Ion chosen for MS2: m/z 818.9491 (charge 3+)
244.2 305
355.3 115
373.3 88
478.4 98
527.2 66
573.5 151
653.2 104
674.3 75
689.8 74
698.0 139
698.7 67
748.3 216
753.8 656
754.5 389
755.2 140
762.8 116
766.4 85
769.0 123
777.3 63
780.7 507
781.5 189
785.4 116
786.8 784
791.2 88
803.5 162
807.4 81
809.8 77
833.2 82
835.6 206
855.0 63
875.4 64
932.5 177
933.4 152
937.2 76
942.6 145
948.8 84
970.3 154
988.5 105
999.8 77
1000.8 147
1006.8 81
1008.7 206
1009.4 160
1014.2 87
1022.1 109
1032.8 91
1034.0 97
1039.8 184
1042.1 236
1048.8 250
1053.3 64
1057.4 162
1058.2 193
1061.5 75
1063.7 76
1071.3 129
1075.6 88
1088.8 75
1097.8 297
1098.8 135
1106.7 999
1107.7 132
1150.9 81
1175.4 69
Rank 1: ADKDEDEEENET(ph)S(ph)DDEAEPK - near certain, 99%
Modified residues: phosphorylation on T12 and phosphorylation on S13
Chemical formula: C89H137N23O54P2
Calculated mass: 2453.8156 Da
Mass error: +4.0 ppm
Explained intensity: 35%
Cleavages seen: 10 of 19
Observed mass: 2453.825 Da
Fragment assignments:
| m/z | ion |
|---|---|
| 1106.7 | b18++ |
| 244.2 | y2 |
| 1042.1 | b17++ |
| 835.6 | b14-H3PO4++ |
| 932.5 | b8 |
| 1057.4 | b18-H3PO4++ |
| 803.5 | y7 or b7 |
| 970.3 | y8 |
| 573.5 | y5 |
| 698.0 | y11++ |
| 1071.3 | y17++ |
| 785.4 | b7-H2O or y7-H2O |
| 355.3 | y3-H2O |
| 1022.1 | y17-H3PO4++ |
| 653.2 | b11++ |
| 373.3 | y3 |
| 674.3 | b6 |
| 1061.5 | b9 |
| 1175.4 | b10 |
| 527.2 | y9-H3PO4++ |
| 875.4 | b14-H2O++ |

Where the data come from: Taxon: Arabidopsis thaliana. The sample: strain: Columbia-0; genotype: wild type; time: 10 d growth, 5 min treatment; medium: modified Murashige and Skoog liquid medium with 1% sucrose; extract: soluble fraction, phosphopeptides enriched by TiO2; fraction: SCX fraction 8. Mass spectrometer used: LTQ Orbitrap. Expect fragment mass errors of up to 0.5 m/z.